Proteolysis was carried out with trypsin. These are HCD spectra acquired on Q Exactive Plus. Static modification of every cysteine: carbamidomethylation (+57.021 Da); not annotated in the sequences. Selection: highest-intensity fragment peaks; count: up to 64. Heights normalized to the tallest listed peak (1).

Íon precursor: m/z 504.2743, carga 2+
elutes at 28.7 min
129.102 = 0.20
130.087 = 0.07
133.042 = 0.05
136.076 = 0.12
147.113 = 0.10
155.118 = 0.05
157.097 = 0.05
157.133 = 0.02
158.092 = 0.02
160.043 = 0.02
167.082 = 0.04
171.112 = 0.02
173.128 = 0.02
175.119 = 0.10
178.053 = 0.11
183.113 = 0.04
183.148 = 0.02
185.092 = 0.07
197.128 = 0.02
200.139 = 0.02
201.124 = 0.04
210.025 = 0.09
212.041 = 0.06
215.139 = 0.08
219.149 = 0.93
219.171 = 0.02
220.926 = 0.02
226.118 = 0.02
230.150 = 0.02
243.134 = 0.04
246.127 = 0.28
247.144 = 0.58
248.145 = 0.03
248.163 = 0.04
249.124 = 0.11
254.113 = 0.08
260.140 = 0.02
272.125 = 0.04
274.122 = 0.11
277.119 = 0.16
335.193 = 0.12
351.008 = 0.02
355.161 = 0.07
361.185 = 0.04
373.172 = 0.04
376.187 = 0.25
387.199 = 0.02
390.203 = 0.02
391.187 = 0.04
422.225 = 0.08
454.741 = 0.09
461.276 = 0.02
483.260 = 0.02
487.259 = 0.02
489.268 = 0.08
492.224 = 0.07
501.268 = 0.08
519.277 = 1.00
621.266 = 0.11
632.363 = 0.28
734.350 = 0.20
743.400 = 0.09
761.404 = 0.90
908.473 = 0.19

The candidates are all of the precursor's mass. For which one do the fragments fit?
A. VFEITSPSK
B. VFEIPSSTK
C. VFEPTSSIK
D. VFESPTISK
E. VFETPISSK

Answer: B

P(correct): 99%
Peak identities: [(129.10, "y1-H2O+"), (130.09, "y1-NH3+"), (147.11, "y1+"), (157.10, "internal PS-CO"), (167.08, "internal PS-H2O"), (185.09, "internal PS"), (215.14, "internal EI-CO"), (219.15, "a2+"), (230.15, "y2-H2O+"), (243.13, "internal EI"), (247.14, "b2+"), (248.16, "y2+"), (249.12, "internal FE-CO"), (254.11, "internal PSS-H2O"), (260.14, "y5++"), (272.13, "internal PSS"), (277.12, "internal FE"), (335.19, "y3+"), (373.17, "internal PSST"), (376.19, "b3+"), (390.20, "internal FEI"), (422.23, "y4+"), (454.74, "y8++"), (461.28, "a4+"), (487.26, "internal FEIP"), (489.27, "b4+"), (501.27, "y5-H2O+"), (519.28, "y5+"), (632.36, "y6+"), (743.40, "y7-H2O+"), (761.40, "y7+"), (908.47, "y8+")]